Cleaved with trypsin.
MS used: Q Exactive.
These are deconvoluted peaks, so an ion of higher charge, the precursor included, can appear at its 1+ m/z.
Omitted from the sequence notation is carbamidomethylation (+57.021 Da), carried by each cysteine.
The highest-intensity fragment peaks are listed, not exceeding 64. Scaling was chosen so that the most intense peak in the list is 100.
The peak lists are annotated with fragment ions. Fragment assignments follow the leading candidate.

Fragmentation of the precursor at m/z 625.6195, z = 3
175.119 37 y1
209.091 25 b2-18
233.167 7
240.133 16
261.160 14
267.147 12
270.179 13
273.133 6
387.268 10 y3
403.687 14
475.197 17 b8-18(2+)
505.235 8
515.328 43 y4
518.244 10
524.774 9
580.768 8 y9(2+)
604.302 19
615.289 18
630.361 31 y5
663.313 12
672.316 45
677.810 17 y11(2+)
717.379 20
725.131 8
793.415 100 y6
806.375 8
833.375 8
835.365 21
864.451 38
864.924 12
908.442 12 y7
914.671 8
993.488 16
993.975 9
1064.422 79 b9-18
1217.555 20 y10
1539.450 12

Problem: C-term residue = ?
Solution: The residue is arginine (R).

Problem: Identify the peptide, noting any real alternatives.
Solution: EPFFHGHDN(+0.98)YDQLVR
Probability correct: 0.99
Other candidates: none in contention

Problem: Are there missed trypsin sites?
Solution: It has none.